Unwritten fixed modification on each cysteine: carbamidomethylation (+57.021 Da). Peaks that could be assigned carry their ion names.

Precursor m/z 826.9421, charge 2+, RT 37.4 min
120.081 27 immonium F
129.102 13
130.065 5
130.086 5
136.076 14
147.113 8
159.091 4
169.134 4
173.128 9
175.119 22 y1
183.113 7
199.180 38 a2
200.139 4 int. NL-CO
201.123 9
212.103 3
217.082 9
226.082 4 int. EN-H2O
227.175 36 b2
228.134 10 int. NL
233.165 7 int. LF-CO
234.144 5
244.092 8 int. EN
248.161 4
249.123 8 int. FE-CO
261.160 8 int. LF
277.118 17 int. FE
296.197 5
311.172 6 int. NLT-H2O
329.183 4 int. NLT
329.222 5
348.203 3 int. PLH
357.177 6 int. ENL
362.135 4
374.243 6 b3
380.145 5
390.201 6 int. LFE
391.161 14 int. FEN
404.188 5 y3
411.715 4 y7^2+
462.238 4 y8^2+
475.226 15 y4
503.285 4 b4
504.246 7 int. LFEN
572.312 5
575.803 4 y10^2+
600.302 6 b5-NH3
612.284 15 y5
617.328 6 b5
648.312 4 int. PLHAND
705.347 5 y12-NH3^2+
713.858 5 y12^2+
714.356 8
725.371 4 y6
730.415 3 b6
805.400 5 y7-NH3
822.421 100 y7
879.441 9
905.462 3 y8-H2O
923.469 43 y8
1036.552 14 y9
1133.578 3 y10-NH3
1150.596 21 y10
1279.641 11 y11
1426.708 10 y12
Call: ILFENLTPLHANDR
Est. probability: 0.99
Next best: none
Elemental formula: C74H117N21O22; Backbone bonds with an ion: 11 of 13; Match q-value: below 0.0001; Order not fixed by the main ion series: N12-D13

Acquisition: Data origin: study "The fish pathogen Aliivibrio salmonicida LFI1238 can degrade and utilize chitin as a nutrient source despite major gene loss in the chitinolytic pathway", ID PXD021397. Sample source (organism): Aliivibrio salmonicida LFI1238. Sample details: strain: LFI1238; medium: minimal medium with 1% beta-chitin as sole carbon source; time: mid-exponential phase. The peptides result from digestion with trypsin. Instrument: Q Exactive, HCD.